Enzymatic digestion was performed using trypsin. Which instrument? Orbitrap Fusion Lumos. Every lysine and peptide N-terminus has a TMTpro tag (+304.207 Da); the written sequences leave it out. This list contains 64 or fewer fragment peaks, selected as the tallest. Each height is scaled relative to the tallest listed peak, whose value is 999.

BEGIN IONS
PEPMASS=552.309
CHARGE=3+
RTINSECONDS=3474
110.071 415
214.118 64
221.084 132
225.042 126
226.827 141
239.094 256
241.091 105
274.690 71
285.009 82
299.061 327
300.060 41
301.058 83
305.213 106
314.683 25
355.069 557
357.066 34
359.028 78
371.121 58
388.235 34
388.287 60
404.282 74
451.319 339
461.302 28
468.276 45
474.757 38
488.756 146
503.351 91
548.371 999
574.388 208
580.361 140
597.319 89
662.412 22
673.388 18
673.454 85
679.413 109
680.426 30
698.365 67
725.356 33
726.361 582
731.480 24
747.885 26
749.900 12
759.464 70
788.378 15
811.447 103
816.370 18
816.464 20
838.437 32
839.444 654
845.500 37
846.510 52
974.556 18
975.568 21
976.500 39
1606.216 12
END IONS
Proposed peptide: YEEIHMPK (0.99)
Elemental formula: C63[13C]14H121N13[15N]4O20S
Calculated monoisotopic mass: 1653.9046 Da
Intensity explained: 53%
Bonds covered: 7 of 7
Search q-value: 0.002
Measured neutral mass: 1653.905 Da
Residues the ladder does not order: none
Assigned peaks: y1 = 451.319, y2 = 548.371, y2²⁺ = 274.690, y3 = 679.413, y4 = 816.464, b1 = 468.276, b2 = 597.319, b3 = 726.361, b4 = 839.444, b5 = 976.500, b5²⁺ = 488.756, a3 = 698.365, a4 = 811.447, imm H = 110.071, cleaved tag = 305.213